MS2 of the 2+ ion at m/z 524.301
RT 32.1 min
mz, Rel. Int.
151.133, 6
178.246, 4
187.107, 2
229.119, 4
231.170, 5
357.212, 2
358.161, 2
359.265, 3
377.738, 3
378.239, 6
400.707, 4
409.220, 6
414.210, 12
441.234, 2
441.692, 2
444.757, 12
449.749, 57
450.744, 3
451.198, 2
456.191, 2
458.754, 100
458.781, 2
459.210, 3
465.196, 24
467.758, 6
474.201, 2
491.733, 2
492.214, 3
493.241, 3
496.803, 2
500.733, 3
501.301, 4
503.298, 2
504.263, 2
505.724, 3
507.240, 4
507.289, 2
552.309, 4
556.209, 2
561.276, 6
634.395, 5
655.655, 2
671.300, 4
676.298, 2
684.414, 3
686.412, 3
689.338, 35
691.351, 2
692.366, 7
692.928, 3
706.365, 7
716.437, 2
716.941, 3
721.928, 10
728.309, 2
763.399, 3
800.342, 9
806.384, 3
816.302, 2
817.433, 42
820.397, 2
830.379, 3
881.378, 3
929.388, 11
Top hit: ARADFQKVL, probability 0.99
Share of listed intensity explained: 57% | Bonds covered: 5 of 8 | Observed mass: 1046.587 Da
Fragment ions: 231.170 y2, 359.265 y3, 400.707 b7-NH3++, 409.220 b7++, 414.210 b4, 449.749 b8-H2O++, 458.754 b8++, 503.298 int(FQKV), 561.276 b5, 634.395 y5, 689.338 b6, 817.433 b7

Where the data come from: The sample comes from Homo sapiens. No digest: the peptides were measured without adding a protease. The data were collected using CID fragmentation.